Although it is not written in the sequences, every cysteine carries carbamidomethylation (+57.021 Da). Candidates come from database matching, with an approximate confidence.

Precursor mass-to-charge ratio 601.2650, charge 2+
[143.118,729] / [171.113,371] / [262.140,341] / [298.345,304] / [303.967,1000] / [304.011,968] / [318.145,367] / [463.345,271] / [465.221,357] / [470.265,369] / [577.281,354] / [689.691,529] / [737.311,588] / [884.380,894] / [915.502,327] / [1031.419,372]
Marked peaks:
* 262.14 = y2 +DK
* 577.28 = y5 +LSD
* 737.31 = y6 +C
* 884.38 = y7 +F
* 1031.42 = y8 +M[+15.9949]
* 171.11 = b2 +AV
* 318.15 = b3 +M[+15.9949]
* 465.22 = b4 +F
* 143.12 = a2
Peptide candidates:
* AVM[+15.9949]FCLSDDK (almost certain, 99%)
Modifications: oxidation on M3; Molecular formula: C50H80N12O18S2; Calculated mass: 1200.5155 Da; Protein: Cofilin-1 (cfl1, Q6TH32); Location: 36-45; Protein's organism: Danio rerio; Residues whose order the peaks leave open: A1-V2, L6-D8, D9-K10

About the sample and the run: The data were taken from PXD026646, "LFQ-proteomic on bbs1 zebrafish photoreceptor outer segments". Sample organism: Danio rerio. Sample conditions: material: photoreceptor outer segments (retina); genotype: wild type sibling; time: adult, 5 months; extract: sucrose gradient enriched outer segments. Protease for the digest: trypsin. The measurements used Q Exactive HF as the mass spectrometer and HCD for fragmentation.